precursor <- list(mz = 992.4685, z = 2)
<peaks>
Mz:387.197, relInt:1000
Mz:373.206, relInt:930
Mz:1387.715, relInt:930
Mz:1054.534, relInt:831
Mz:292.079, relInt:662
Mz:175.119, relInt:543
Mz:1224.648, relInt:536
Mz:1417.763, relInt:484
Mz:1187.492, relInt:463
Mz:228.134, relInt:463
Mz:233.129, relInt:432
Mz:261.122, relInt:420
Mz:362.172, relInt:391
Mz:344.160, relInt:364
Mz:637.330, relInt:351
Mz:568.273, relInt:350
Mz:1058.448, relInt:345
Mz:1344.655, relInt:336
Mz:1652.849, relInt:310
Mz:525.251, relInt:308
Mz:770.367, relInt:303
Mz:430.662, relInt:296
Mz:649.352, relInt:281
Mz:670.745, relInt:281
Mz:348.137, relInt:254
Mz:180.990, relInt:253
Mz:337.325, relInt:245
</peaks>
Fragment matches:
175.119,y1
228.134,b2
1058.448,y8
1187.492,y9
Ranking:
* LNLSQQLEAWQDDMHR: 90%
PTMs: none; Formula: C84H130N26O28S; Error: -2.2 ppm; Backbone bonds with an ion: 4 of 15; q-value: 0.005; Protein: BICD family-like cargo adapter 1 (BICDL1, Q6ZP65); Location: 510-525; Taxon: Homo sapiens; Neutral mass: 1982.922 Da; Residues the ladder does not order: L1-N2, L3-L7, A9-H15

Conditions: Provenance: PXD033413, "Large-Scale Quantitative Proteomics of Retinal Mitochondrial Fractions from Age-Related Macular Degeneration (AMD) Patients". The sample under study is from Homo sapiens. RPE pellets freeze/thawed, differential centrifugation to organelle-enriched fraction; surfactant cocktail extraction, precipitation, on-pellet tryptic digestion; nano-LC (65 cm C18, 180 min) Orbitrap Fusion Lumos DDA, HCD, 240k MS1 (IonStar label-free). Experimental condition: material: retinal pigment epithelium, organelle-enriched fraction; clinical group: early AMD (Minnesota Grading System stage 2). Proteins were subjected to digestion with trypsin. Run on Orbitrap Fusion Lumos.